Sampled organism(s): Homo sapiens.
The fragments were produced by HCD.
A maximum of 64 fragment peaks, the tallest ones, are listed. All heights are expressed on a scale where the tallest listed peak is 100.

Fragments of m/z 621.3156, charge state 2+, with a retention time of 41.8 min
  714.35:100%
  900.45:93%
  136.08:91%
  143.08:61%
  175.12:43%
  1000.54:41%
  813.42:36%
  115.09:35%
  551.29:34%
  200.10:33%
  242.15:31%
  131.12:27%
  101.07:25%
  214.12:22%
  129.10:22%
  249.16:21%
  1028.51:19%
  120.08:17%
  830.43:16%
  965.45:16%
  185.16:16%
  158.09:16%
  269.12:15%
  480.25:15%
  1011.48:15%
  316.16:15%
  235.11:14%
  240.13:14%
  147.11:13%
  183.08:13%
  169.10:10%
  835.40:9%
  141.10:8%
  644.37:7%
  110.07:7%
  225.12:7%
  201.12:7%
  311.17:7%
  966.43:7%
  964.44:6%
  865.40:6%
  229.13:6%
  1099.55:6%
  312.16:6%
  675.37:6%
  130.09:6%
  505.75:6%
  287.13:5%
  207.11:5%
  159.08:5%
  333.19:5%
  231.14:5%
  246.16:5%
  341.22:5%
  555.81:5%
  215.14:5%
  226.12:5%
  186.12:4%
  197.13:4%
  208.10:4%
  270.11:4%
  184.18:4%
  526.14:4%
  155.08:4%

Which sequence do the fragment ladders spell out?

Taking the precursor at m/z 621.3156 with its charge of 2+, we get a neutral mass of 1240.617 Da.

From the C-terminus, the y series, with water plus one proton (19.018) as its origin:
y1 175.12: +156.10 = R
y2 246.16: +71.04 = A
y3 333.19: +87.03 = S
y4 480.25: +147.06 = F
y5 551.29: +71.04 = A
y6 714.35: +163.06 = Y
y7 813.42: +99.07 = V
y8 900.45: +87.03 = S
y9 1028.51: +128.06 = Q
y10 1099.55: +71.04 = A
Interval from the last y ion to the full peptide (MH+): 142.07 = possibly A + A

The b-ion series, read from the N-terminus, with a start of 1.007 (one proton):
b2 143.08: +142.07 = possibly A + A
b3 214.12: +71.04 = A

Together the steps give [142.07]AQSVYAFSAR, with each open stretch written as its mass.

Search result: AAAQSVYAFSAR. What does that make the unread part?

Gap 142.07 -> AA (142.074)
Whole peptide: calculated 1240.620 Da, measured 1240.617.

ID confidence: 0.99
Interpreted peaks:
101.07,Q immonium
115.09,a2
120.08,F immonium
136.08,Y immonium
143.08,b2
158.09,y1-NH3
159.08,SA internal
175.12,y1
186.12,a3
200.10,AQ internal
207.11,YA-CO internal
214.12,b3
229.13,y2-NH3
235.11,YA internal
246.16,y2
269.12,AQS-H2O internal
287.13,AQS internal
316.16,y3-NH3
333.19,y3
480.25,y4
505.75,y9-H2O++
551.29,y5
714.35,y6
813.42,y7
900.45,y8
1011.48,y9-NH3
1028.51,y9
1099.55,y10